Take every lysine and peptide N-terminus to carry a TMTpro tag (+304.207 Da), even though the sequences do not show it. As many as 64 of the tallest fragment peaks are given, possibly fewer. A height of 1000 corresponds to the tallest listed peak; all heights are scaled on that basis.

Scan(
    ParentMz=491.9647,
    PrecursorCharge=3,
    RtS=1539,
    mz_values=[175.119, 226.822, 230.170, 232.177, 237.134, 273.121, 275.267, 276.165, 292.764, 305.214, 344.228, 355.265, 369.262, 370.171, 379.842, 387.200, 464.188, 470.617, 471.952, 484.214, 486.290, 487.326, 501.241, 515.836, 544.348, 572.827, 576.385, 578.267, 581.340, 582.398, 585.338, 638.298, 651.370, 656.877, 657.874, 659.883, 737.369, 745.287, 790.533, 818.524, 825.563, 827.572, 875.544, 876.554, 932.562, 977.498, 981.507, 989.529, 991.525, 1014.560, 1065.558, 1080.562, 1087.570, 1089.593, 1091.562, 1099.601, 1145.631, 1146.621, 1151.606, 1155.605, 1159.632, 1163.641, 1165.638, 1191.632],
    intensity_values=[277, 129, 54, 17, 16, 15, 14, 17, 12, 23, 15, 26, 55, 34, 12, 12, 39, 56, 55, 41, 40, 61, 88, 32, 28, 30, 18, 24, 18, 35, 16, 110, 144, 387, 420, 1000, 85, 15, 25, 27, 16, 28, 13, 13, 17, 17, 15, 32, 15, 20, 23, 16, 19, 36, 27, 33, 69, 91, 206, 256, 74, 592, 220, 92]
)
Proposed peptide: KVHGGPDR (prob. 0.99)
Modifications: only the fixed ones
Molecular formula: C52[13C]14H110N16[15N]4O17
Monoisotopic mass: 1472.8709 Da
Error: +0.9 ppm
Intensity explained: 16%
Bond coverage: 6 of 7
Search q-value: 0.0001
Precursor neutral mass: 1472.872 Da
What each peak is: y1+ = 175.119, y3+ = 387.200, y5+ = 501.241, y6+ = 638.298, y7+ = 737.369, b1++ = 369.262, b3++ = 487.326, b4++ = 515.836, b5++ = 544.348, y2-NH3+ = 273.121, y3-NH3+ = 370.171, y5-NH3+ = 484.214, prec-NH3+++ = 486.290, whole tag = 305.214

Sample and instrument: The sample was digested using trypsin. These spectra were measured on Orbitrap Fusion Lumos.